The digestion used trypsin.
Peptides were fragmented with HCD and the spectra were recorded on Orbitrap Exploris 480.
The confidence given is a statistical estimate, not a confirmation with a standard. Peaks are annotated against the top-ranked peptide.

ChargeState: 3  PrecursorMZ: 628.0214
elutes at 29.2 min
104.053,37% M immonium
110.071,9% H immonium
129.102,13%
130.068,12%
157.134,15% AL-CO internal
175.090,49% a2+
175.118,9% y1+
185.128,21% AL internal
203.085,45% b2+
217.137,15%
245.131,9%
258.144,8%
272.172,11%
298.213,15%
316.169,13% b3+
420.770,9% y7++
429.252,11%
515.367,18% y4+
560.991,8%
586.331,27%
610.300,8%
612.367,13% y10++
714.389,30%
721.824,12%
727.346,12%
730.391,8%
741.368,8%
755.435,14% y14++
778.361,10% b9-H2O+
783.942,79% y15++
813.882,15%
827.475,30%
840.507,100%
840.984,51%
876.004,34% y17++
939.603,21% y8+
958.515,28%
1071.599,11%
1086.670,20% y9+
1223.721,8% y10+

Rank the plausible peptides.
MALGGTGAHFVPLDKVIR
Match probability: 0.85

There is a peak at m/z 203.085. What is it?
The ion b2+ gives the peak at m/z 203.085; it corresponds to the first 2 residues (MA), charge 1+.

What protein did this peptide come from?
L-serine dehydratase (Amuc_1268, B2URK8), residues 414 to 431.

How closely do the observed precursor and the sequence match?
The calculated m/z comes out at 628.0171, for an error of +6.8 ppm.